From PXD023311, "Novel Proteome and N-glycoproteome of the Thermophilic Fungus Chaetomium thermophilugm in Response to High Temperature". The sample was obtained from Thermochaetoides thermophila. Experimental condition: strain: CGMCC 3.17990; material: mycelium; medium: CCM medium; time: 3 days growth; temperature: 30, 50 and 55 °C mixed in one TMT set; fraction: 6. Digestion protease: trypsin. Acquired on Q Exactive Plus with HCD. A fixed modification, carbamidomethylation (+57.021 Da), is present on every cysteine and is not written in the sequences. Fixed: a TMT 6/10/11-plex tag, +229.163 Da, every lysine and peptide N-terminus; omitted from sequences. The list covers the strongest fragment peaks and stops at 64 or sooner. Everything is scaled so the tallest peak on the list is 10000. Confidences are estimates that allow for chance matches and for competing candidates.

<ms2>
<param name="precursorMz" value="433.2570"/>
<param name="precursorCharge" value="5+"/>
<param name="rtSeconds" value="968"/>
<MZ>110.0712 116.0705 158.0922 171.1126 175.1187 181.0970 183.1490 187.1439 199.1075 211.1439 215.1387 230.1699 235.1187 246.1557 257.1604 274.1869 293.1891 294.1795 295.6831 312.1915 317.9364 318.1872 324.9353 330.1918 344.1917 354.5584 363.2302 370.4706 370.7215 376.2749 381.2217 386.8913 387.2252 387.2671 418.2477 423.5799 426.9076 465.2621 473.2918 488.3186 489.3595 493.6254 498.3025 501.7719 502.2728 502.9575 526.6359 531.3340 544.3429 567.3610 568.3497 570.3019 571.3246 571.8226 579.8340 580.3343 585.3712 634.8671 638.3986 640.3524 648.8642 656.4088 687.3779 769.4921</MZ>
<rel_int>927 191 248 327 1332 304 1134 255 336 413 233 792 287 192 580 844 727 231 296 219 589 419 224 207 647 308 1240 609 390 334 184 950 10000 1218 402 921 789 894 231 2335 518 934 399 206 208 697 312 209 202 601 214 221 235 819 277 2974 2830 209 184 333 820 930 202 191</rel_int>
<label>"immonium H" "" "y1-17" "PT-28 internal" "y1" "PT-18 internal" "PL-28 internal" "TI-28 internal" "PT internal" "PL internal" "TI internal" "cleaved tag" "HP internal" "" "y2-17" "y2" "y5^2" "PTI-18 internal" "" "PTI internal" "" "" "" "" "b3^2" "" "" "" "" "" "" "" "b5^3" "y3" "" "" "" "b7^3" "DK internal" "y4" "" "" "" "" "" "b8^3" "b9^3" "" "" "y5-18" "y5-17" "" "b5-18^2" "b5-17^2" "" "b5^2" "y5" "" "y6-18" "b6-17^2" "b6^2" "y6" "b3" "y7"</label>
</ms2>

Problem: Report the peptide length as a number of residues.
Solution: Residues: 14.

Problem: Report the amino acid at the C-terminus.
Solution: Arginine, R.

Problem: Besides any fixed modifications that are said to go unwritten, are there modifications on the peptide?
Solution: No, none.

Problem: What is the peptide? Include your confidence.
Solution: RWDKDHPLAPTIVR
Estimated probability: 99%
Next best: none

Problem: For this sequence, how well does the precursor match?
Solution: That is an error of -1.8 ppm, since the calculated m/z is 433.2578.

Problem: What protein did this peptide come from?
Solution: Uncharacterized protein (CTHT_0058120, G0SCR1, Chaetomium thermophilum), residues 488 to 501.